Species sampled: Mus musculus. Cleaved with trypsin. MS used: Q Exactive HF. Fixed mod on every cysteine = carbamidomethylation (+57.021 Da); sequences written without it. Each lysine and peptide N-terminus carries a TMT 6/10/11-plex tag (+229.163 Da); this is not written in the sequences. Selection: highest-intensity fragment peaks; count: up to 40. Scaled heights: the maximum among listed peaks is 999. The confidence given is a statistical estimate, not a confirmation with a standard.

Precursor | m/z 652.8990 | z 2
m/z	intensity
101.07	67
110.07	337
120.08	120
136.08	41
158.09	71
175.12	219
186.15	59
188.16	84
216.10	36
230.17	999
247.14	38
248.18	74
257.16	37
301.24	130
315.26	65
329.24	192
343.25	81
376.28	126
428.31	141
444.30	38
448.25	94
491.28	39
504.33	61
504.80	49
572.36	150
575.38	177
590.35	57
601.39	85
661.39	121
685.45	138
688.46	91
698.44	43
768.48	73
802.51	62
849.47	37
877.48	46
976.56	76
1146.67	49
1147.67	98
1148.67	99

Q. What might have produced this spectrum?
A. {"VVFLNTQVR": "firm"}

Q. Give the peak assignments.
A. 101.07 is imm(Q); 120.08 is imm(F); 158.09 is y1-NH3; 175.12 is y1; 230.17 is tag ion; 257.16 is y2-NH3; 301.24 is a1; 329.24 is b1; 428.31 is b2; 575.38 is b3; 688.46 is b4; 802.51 is b5; 877.48 is y7; 976.56 is y8

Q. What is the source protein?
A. Carboxypeptidase N subunit 2 (Cpn2, Q9DBB9), residues 78 to 86.